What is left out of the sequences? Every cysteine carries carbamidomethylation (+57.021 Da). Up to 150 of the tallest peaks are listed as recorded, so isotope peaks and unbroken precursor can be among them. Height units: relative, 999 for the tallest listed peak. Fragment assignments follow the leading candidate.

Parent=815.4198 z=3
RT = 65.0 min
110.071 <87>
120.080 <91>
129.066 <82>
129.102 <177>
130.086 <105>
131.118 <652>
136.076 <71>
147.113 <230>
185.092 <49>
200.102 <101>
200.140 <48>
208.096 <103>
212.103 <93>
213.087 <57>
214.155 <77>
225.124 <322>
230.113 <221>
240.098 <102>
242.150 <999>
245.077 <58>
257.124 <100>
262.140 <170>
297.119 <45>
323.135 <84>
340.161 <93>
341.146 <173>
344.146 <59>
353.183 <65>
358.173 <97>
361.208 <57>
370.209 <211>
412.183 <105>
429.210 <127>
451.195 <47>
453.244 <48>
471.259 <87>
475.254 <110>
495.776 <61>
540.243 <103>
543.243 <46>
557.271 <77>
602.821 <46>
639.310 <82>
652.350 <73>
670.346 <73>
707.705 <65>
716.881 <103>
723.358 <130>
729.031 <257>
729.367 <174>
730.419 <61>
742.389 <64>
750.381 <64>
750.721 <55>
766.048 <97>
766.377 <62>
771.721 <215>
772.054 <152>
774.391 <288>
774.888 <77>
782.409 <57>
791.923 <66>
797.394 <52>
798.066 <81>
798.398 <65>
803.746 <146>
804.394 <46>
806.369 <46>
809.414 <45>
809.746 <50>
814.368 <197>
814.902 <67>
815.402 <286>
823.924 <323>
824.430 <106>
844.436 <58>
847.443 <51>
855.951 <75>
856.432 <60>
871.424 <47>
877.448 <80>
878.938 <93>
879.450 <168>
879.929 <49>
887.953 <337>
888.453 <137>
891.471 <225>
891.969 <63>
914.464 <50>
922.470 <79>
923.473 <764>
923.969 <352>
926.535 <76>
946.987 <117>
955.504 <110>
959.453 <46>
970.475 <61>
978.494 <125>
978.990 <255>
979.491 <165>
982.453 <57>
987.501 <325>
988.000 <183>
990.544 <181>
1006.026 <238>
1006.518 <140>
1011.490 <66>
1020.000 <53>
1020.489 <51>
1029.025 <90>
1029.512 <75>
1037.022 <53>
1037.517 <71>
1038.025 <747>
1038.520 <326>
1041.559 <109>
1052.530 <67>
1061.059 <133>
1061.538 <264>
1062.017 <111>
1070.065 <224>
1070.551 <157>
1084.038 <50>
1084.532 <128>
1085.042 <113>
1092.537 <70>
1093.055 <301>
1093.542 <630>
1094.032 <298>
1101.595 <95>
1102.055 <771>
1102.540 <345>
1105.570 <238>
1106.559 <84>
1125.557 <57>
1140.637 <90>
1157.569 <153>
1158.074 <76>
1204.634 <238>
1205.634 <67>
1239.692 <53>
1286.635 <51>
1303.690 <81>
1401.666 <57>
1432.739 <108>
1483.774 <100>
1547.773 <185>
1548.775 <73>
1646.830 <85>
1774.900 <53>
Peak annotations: 147.113 y1 +K, 262.140 y2 +D, 361.208 y3 +V, 475.254 y4 +N, 730.419 y6 +RV, 877.448 y7 +M(+15.99), 990.544 y8 +I, 495.776 y8++, 1105.570 y9 +D, 1204.634 y10 +V, 602.821 y10++, 652.350 y11++ +V, 1432.739 y12 +E, 716.881 y12++, 1547.773 y13 +D, 774.391 y13++, 1646.830 y14 +V, 823.924 y14++, 1774.900 y15 +Q, 887.953 y15++, 923.473 y16++ +A, 987.501 y17++ +Q, 1038.025 y18++ +T, 1102.055 y19++ +Q, 242.150 b2 +LQ, 370.209 b3 +Q, 471.259 b4 +T, 670.346 b6 +QA, 129.102 y1-H2O, 130.086 y1-NH3, 926.535 y8-CH4SO, 1140.637 y10-CH4SO, 1483.774 y13-CH4SO, 742.389 y13-CH4SO++, 791.923 y14-CH4SO++, 855.951 y15-CH4SO++, 891.471 y16-CH4SO++, 914.464 y16-H2O++, 955.504 y17-CH4SO++, 978.494 y17-H2O++, 978.990 y17-NH3++, 1006.026 y18-CH4SO++, 1029.025 y18-H2O++, 1029.512 y18-NH3++, 1093.055 y19-H2O++, 1093.542 y19-NH3++, 1157.569 y20-NH3++, 225.124 b2-NH3, 353.183 b3-NH3, 453.244 b4-H2O, 214.155 a2, 809.414 precursor-H2O+++, 200.102 internal QA, 212.103 internal QT-H2O, 230.113 internal QT, 245.077 internal DE, 257.124 internal QQ, 340.161 internal QQT-H2O, 344.146 internal VDE, 358.173 internal QQT, 429.210 internal QTQA, 774.888 y13++ 13C, 809.746 precursor-H2O+++ 13C, 824.430 y14++ 13C, 888.453 y15++ 13C, 891.969 y16-CH4SO++ 13C, 923.969 y16++ 13C, 979.491 y17-NH3++ 13C, 988.000 y17++ 13C, 1006.518 y18-CH4SO++ 13C, 1038.520 y18++ 13C, 1158.074 y20-NH3++ 13C, 1205.634 y10 13C, 1548.775 y13 13C
Sequence: LQQTQAQVDEVVDIM(+15.99)RVNVDK
Confidence: 99%
Modifications: oxidation on M15
Calculated monoisotopic mass: 2443.2377 Da
Error: -0.0 ppm
Matched intensity: 62%
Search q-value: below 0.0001
Neutral mass: 2443.238 Da
Residues the ladder does not order: L1-Q2, R16-V17

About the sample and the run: Species in the dataset: Homo sapiens and Mus musculus. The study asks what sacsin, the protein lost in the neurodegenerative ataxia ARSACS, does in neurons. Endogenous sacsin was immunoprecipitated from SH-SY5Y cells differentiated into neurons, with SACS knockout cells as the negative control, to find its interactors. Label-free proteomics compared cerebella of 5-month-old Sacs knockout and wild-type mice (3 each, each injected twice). Sample details: strain: C57BL/6; material: cerebellum; genotype: Sacs knockout; extract: whole tissue lysate (8 M urea); method: Orbitrap Exploris 480. Protease for the digest: trypsin. Which fragmentation method? HCD.